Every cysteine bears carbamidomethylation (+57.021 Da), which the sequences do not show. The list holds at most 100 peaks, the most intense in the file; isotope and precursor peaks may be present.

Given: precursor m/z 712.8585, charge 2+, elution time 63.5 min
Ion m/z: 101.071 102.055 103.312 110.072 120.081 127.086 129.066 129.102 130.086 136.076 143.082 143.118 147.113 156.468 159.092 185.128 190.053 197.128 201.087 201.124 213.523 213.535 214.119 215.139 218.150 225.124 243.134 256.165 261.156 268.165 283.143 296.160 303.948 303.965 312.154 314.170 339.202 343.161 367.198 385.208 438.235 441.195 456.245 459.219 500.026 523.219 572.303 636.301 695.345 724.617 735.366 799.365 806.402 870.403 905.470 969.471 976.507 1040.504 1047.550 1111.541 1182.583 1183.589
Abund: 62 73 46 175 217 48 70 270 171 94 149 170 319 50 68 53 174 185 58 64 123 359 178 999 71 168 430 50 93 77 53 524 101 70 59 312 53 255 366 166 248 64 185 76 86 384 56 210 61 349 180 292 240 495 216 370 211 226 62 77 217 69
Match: EIAAAVAYIM[Oxidation]DNK [99%]
Modified residues: oxidation on M10
Molecular formula: C62H101N15O21S
Theoretical neutral mass: 1423.7017 Da
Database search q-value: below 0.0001
Observed mass: 1423.702 Da
Residues the ladder does not order: E1-I2, M10-D11
Matched peaks: 215.14 a2 | 296.16 b3-H2O | 870.40 y7 | 243.13 b2 | 523.22 y4 | 969.47 y8 | 367.20 b4-H2O | 147.11 y1 | 314.17 b3 | 799.37 y6 | 129.10 y1-H2O | 438.24 b5-H2O | 806.40 y7-CH4SO | 1040.50 y9 | 1182.58 y11 | 905.47 y8-CH4SO | 976.51 y9-CH4SO | 636.30 y5 | 456.25 b5 | 735.37 y6-CH4SO | 214.12 int(AAA) | 130.09 y1-NH3 | 225.12 b2-H2O | 385.21 b4 | 143.08 int(AA) | 136.08 immonium Y | 261.16 y2 | 1111.54 y10 | 459.22 y4-CH4SO | 102.06 a1 | 1183.59 y11 isotope | 1047.55 y10-CH4SO | 572.30 y5-CH4SO | 185.13 int(IA) | 256.17 int(IAA)

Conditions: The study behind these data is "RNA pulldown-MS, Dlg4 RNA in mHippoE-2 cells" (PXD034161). Source species: Mus musculus. The sample: strain: mHippoE-2; material: hippocampal cell line lysate; extract: RNA pulldown, streptavidin-agarose, biotin elution. Digestion protease: trypsin. Analysis was carried out on Q Exactive HF.